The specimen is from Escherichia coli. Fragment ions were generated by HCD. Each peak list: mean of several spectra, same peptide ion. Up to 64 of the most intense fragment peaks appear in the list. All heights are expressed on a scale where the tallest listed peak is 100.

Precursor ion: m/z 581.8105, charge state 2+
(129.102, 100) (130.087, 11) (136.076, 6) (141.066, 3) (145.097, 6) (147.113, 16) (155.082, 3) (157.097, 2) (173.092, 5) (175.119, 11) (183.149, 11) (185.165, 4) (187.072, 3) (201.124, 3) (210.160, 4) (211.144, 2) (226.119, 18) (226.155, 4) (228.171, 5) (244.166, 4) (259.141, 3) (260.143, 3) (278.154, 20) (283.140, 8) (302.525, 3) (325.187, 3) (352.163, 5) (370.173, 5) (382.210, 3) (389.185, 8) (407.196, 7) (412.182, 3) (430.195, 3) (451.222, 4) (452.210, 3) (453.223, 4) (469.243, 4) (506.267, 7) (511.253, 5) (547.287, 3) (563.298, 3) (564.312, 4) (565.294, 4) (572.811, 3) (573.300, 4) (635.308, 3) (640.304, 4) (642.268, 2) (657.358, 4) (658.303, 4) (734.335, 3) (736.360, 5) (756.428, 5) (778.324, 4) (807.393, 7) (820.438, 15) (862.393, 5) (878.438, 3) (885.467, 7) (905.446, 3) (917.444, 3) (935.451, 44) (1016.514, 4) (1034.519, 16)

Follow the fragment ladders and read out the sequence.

The precursor appears at m/z 581.8105 with charge 2+; its neutral mass is 1161.606 Da.

The y series is read from the C-terminus and starts from water plus a proton (19.018):
y1 147.113: +128.095 = K
y2 278.154: +131.041 = M
y3 407.196: +129.042 = E
y4 506.267: +99.071 = V
y5 635.308: +129.041 = E
y6 736.360: +101.052 = T
y7 807.393: +71.033 = A
y8 878.438: +71.045 = A
y9 935.451: +57.013 = G
y10 1034.519: +99.068 = V
Gap from the last y ion to MH+: 128.09 = K

b ladder, starting at 1.007 for a proton, read from the N-terminus:
b2 228.171: +227.164 = a mass that would fit K + V
b? 657.358: +429.187 = an unresolved gap
b? 756.428: +99.070 = V
b? 885.467: +129.039 = E
b? 1016.514: +131.047 = M
Final b -> MH+ less water: 128.09 = K

The peptide matched here is KVGAATEVEMK; its mass is calculated as 1161.606 Da.

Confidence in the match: near certain
Marked peaks: y1 = 147.113 | y2 = 278.154 | y3 = 407.196 | y4 = 506.267 | y5 = 635.308 | y6 = 736.360 | y7 = 807.393 | y8 = 878.438 | y9 = 935.451 | y10 = 1034.519 | b2 = 228.171 | b7 = 657.358 | b8 = 756.428 | b9 = 885.467 | b10 = 1016.514 | y1-H2O = 129.102 | y1-NH3 = 130.087 | y2-H2O = 260.143 | y3-H2O = 389.185 | y9-H2O = 917.444 | b2-H2O = 210.160 | b2-NH3 = 211.144 | prec-H2O 2+ = 572.811 | prec-NH3 2+ = 573.300